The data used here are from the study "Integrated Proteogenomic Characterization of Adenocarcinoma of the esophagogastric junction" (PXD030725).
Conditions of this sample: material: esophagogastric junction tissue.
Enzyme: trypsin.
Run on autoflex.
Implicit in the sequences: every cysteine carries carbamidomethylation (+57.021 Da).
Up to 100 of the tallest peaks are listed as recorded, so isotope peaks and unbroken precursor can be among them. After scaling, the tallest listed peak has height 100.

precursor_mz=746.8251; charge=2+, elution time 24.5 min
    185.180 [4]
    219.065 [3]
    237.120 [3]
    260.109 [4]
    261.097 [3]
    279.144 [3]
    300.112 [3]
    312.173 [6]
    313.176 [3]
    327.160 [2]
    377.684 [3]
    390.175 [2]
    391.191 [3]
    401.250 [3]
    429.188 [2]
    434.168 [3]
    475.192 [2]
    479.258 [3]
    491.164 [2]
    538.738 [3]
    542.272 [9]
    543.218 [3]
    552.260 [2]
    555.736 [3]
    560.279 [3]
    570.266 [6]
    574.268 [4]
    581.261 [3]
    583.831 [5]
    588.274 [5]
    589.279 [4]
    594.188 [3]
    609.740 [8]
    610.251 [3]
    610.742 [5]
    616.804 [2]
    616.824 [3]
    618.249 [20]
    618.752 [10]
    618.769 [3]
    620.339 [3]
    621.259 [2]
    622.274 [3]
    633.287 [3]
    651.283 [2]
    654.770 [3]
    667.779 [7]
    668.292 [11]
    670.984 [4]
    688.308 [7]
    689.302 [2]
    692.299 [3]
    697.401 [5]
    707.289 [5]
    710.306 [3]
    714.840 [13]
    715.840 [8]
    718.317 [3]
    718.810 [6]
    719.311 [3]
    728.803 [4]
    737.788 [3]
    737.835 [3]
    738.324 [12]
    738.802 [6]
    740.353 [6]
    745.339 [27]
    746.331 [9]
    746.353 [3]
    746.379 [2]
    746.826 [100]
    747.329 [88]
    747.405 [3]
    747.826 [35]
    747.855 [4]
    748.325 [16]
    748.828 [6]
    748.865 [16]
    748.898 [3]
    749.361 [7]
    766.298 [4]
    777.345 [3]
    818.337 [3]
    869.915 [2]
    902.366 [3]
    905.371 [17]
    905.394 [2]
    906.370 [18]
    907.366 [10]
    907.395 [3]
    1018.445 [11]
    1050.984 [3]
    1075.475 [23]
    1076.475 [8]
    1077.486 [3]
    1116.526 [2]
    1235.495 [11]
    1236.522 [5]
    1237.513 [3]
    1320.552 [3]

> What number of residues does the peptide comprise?
Residues: 13.

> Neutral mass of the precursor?
It comes to 1491.636 Da, via (m/z − 1.00728) × 2.

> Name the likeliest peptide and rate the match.
GTVCGLCGNFDHR, probability 99%

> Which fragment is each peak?
y2 at 312.173; y4 at 574.268; y5 at 688.308; y7 at 905.371; y8 at 1018.445; y9 at 1075.475; y10 at 1235.495; y10++ at 618.249; y11++ at 667.779; y12++ at 718.317; b5 at 475.192; b6 at 588.274; y10-NH3++ at 609.740; b6-H2O at 570.266; a6 at 560.279; y2 13C at 313.176; y10++ 13C at 618.752; y7 13C at 906.370; y7 13C2 at 907.366; y9 13C at 1076.475; y9 13C2 at 1077.486

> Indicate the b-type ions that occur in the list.
b5 and b6.